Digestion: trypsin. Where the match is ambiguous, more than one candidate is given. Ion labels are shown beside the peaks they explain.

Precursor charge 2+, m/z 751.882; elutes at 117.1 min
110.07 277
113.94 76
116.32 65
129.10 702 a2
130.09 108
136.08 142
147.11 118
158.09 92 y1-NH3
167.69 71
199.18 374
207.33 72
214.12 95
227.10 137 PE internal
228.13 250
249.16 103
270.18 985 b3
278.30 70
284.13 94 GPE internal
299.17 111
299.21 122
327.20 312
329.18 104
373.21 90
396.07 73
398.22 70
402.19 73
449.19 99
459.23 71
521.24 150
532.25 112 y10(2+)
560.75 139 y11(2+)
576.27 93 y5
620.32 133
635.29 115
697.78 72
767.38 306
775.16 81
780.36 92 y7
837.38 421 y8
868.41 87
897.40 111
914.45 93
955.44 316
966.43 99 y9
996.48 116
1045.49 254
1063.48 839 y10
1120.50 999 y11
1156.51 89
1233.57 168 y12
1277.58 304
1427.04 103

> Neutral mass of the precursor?
1501.749 Da [(m/z − 1.00728) × 2].

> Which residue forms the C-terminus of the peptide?
Residue: arginine (R).

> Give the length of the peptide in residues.
It has 15 residues.

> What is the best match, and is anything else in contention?
GVIIGPEGGFSGQER, probability 0.99
Looks chimeric with: VQTMMQDLANPEK/2 at m/z 752.86, with 147.11 y1, 228.13 b2, 329.18 b3, 373.21 y3, 1045.49 y9, 1277.58 y11